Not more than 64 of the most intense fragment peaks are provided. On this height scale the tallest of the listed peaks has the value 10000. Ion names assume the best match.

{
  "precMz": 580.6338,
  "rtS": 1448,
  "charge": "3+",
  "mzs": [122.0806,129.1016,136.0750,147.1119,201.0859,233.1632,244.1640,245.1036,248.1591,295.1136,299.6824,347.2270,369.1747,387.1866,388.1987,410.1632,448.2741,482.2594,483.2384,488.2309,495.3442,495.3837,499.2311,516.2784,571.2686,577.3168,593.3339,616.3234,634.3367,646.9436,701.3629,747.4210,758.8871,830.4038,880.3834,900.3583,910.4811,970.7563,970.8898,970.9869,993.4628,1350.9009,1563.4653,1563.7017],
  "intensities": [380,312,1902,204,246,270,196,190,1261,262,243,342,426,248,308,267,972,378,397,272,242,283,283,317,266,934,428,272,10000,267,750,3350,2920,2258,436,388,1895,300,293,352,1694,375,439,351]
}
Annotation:
| m/z | ion |
|---|---|
| 147.1119 | y1 |
| 248.1591 | y2 |
| 347.2270 | y3 |
| 448.2741 | y4 |
| 577.3168 | y5 |
| 634.3367 | y6 |
| 747.4210 | y7 |
| 910.4811 | y8 |
| 388.1987 | b3 |
| 701.3629 | b6 |
| 830.4038 | b7 |
| 993.4628 | b8 |
| 129.1016 | y1-H2O |
| 616.3234 | y6-H2O |
| 488.2309 | b8-H2O++ |
| 201.0859 | int AE |
| 387.1866 | int GETV |
| 136.0750 | immonium Y |
Best match: MKQIAEEYLGETVTK
Confidence: almost certain, 99%
Elemental formula: C76H126N18O26S
Precursor mass error: -0.9 ppm
Intensity explained: 71%
Bond coverage: 10 of 14
Precursor neutral mass: 1738.880 Da
Residues whose order the peaks leave open: M1-Q3, I4-E6

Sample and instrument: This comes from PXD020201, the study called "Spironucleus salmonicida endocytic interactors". The sample analysed here came from Spironucleus salmonicida. Recorded for this sample: extract: native anti-HA co-immunoprecipitation eluate. Protease: trypsin. Mass spectrometer used: Orbitrap Fusion Lumos.